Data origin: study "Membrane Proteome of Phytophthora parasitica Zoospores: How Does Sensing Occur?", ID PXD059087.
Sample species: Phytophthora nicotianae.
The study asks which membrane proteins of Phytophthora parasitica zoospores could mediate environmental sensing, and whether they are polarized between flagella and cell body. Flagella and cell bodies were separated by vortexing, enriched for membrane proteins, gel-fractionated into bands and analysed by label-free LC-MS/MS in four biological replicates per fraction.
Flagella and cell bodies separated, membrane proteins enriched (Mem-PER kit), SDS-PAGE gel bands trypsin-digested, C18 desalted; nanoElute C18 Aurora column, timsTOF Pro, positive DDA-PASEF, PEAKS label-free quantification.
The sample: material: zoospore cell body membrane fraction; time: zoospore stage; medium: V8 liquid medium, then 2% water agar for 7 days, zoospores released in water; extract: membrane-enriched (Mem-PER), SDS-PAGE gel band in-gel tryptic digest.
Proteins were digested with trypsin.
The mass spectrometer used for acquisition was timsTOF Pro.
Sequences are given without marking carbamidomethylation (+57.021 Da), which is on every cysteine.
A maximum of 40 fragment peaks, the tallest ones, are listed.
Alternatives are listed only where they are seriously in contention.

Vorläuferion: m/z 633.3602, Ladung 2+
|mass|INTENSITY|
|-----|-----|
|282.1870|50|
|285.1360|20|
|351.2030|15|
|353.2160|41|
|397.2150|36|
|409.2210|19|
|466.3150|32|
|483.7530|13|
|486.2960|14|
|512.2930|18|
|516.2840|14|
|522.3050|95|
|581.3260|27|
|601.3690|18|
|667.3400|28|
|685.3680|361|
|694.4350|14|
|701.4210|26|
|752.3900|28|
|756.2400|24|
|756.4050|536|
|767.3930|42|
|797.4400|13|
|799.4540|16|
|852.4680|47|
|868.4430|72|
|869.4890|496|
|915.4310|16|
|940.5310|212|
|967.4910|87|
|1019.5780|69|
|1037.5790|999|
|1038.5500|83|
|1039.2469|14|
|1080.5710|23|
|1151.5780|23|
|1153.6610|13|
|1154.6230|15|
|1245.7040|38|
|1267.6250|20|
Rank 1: LDPALAYLAYR (90%)
PTMs: none; Molecular formula: C60H92N14O16; Bond coverage: 7 of 10; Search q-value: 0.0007; Precursor neutral mass: 1264.706 Da
Peaks accounted for: int PALA at 353.2160; y3 at 409.2210; int PALAY at 516.2840; y4 at 522.3050; b6 at 581.3260; y5 at 685.3680; y6 at 756.4050; y7-NH3 at 852.4680; y7 at 869.4890; y8 at 940.5310; y9 at 1037.5790